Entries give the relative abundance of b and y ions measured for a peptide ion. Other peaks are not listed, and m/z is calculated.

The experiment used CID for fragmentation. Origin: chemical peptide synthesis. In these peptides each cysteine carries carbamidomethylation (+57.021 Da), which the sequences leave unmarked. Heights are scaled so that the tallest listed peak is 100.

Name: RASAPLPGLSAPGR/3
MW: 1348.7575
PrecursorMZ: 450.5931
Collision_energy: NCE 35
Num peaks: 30
158.092 1 b3^2+
175.119 6 y1
200.619 3 y4^2+
232.140 1 y2
242.137 3 b5^2+
244.135 3 y5^2+
298.679 9 b6^2+
300.677 6 y6^2+
329.193 44 y3
347.206 11 b7^2+
375.716 14 b8^2+
377.714 100 y8^2+
386.215 3 b4
400.230 30 y4
432.259 89 b9^2+
434.256 6 y9^2+
475.775 49 b10^2+
482.782 3 y10^2+
483.267 2 b5
487.262 54 y5
511.293 27 b11^2+
518.301 2 y11^2+
559.819 2 b12^2+
561.817 2 y12^2+
596.352 59 b6
597.336 23 y13^2+
600.346 5 y6
657.368 8 y7
750.426 6 b8
754.421 3 y8

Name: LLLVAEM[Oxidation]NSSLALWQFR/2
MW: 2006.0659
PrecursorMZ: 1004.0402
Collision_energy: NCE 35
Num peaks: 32
322.187 7 y2
340.259 3 b3
439.328 7 b4
450.246 27 y3
510.365 6 b5
611.322 6 y10^2+
636.325 75 y4
639.408 7 b6
749.409 39 y5
784.880 6 y13^2+
786.443 8 b7
820.446 38 y6
834.414 10 y14^2+
890.956 100 y15^2+
900.486 7 b8
933.531 17 y7
947.498 8 y16^2+
987.518 35 b9
1020.562 13 y8
1074.550 11 b10
1107.595 8 y9
1187.634 14 b11
1221.637 14 y10
1258.671 20 b12
1368.673 7 y11
1371.755 24 b13
1497.715 14 y12
1557.834 28 b14
1568.753 15 y13
1667.821 3 y14
1685.893 6 b15
1832.962 7 b16

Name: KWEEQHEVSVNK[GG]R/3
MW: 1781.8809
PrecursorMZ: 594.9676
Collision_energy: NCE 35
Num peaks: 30
315.182 2 b2
315.688 2 y4^2+
351.166 1 b5^2+
359.204 2 y5^2+
408.738 2 y6^2+
417.257 4 y2
419.696 16 b6^2+
444.224 2 b3
473.259 2 y7^2+
484.217 76 b7^2+
531.300 26 y3
533.751 48 b8^2+
541.789 12 y8^2+
573.267 10 b4
577.267 18 b9^2+
605.818 5 y9^2+
626.801 6 b10^2+
630.368 16 y4
670.339 6 y10^2+
683.823 6 b11^2+
701.325 5 b5
717.400 75 y5
734.861 18 y11^2+
804.892 2 b12^2+
816.469 49 y6
827.900 100 y12^2+
838.384 9 b6
945.511 15 y7
967.427 2 b7
1082.570 2 y8

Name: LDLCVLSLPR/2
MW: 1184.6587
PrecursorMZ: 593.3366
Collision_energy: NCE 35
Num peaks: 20
175.119 3 y1
229.118 6 b2
272.172 85 y2
342.202 9 b3
385.256 66 y3
422.739 3 y7^2+
472.288 100 y4
479.281 56 y8^2+
502.233 19 b4
536.795 3 y9^2+
585.372 92 y5
601.301 21 b5
684.440 47 y6
714.385 62 b6
801.417 28 b7
844.471 38 y7
914.502 58 b8
957.555 17 y8
1011.554 1 b9
1072.582 3 y9

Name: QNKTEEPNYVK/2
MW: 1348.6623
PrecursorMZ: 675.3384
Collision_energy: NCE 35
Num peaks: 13
490.240 9 y8^2+
523.287 18 y4
554.288 36 y9^2+
601.294 18 b5
602.286 45 b10^2+
611.309 36 y10^2+
620.340 100 y5
730.337 18 b6
749.383 55 y6
878.425 27 y7
979.473 82 y8
1107.568 36 y9
1203.564 9 b10

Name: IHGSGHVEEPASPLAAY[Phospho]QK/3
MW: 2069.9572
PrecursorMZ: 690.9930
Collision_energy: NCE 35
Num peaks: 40
251.150 17 b2
275.171 2 y2
295.146 3 b6^2+
308.172 1 b3
344.680 4 b7^2+
395.204 3 b4
409.201 11 b8^2+
435.710 34 y7^2+
473.723 52 b9^2+
479.226 17 y8^2+
518.201 16 y3
522.249 14 b10^2+
557.767 41 b11^2+
563.271 73 y10^2+
589.284 41 b6
601.283 74 b12^2+
627.792 8 y11^2+
649.810 12 b13^2+
660.275 51 y5
706.352 17 b14^2+
741.870 29 b15^2+
773.359 15 y6
777.389 11 b16^2+
810.377 1 y14^2+
817.395 10 b8
838.888 1 y15^2+
870.412 74 y7
882.404 5 y16^2+
898.904 10 b17^2+
910.914 100 y17^2+
946.438 56 b9
957.444 28 y8
962.933 9 b18^2+
979.444 3 y18^2+
1028.481 8 y9
1114.528 10 b11
1125.534 35 y10
1201.560 18 b12
1254.577 3 y11
1383.619 1 y12

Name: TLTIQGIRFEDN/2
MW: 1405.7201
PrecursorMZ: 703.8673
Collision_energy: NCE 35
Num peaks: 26
215.139 6 b2
248.088 11 y2
316.187 7 b3
377.130 3 y3
429.271 3 b4
442.272 2 b8^2+
489.736 5 y8^2+
524.199 31 y4
546.278 3 y9^2+
557.329 23 b5
580.327 7 b10^2+
596.801 58 y10^2+
614.351 7 b6
637.841 89 b11^2+
653.344 9 y11^2+
680.300 100 y5
727.435 9 b7
793.384 18 y6
850.405 91 y7
883.536 63 b8
978.464 52 y8
1030.604 14 b9
1091.548 12 y9
1159.647 53 b10
1192.596 19 y10
1274.674 12 b11

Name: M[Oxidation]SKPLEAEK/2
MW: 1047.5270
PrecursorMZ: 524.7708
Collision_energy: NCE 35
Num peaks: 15
235.075 33 b2
276.155 4 y2
343.690 11 y6^2+
347.193 22 y3
363.170 7 b3
407.737 11 y7^2+
451.718 7 b8^2+
460.222 7 b4
476.235 7 y4
686.372 100 y6
702.349 19 b6
773.386 11 b7
814.467 33 y7
901.499 7 y8
902.429 22 b8

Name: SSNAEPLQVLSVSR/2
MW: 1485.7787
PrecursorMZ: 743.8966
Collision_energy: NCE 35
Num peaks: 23
262.151 4 y2
289.114 1 b3
360.151 4 b4
361.219 3 y3
448.251 15 y4
489.194 16 b5
499.803 3 y9^2+
561.336 9 y5
564.325 2 y10^2+
660.404 8 y6
699.331 4 b7
700.381 3 y13^2+
788.462 5 y7
827.389 4 b8
901.547 2 y8
926.458 4 b9
998.599 100 y9
1039.542 7 b10
1126.574 2 b11
1127.642 17 y10
1198.679 6 y11
1225.642 3 b12
1312.674 1 b13

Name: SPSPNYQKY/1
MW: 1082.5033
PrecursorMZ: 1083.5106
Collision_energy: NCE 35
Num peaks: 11
310.176 1 y2
438.235 3 y3
483.220 4 b5
601.298 12 y4
646.283 20 b6
715.341 4 y5
774.342 28 b7
812.394 100 y6
899.426 61 y7
902.437 72 b8
996.479 3 y8

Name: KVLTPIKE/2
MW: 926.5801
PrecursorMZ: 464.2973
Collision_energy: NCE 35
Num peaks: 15
148.060 13 y1
228.171 11 b2
276.155 33 y2
341.255 17 b3
389.239 2 y3
390.771 4 b7^2+
400.250 24 y7^2+
442.302 31 b4
486.292 44 y4
539.355 4 b5
587.340 37 y5
652.439 100 b6
700.424 83 y6
780.534 39 b7
799.492 81 y7

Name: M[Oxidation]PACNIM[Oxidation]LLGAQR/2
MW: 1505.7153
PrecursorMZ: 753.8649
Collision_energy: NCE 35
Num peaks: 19
245.095 4 b2
303.178 9 y2
316.133 4 b3
374.215 9 y3
431.236 100 y4
476.163 4 b4
544.320 35 y5
631.821 17 y11^2+
657.404 26 y6
680.347 17 y12^2+
703.290 13 b6
804.440 48 y7
850.326 4 b7
917.524 22 y8
963.410 9 b8
1031.567 26 y9
1076.494 22 b9
1191.597 43 y10
1262.634 13 y11

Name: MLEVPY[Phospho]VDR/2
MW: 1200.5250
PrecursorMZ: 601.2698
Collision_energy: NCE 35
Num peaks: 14
245.132 16 b2
365.152 14 y5^2+
374.174 36 b3
414.686 3 y6^2+
473.243 33 b4
479.208 4 y7^2+
535.750 5 y8^2+
570.296 2 b5
632.244 1 y4
729.297 100 y5
828.365 44 y6
957.408 17 y7
1027.421 1 b8
1070.492 2 y8

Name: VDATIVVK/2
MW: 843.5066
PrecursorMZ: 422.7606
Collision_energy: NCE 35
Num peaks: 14
147.113 3 y1
215.103 45 b2
246.181 8 y2
286.140 10 b3
315.713 1 y6^2+
345.250 10 y3
387.187 5 b4
458.334 20 y4
500.271 2 b5
559.381 21 y5
599.340 4 b6
630.419 100 y6
698.408 3 b7
745.445 26 y7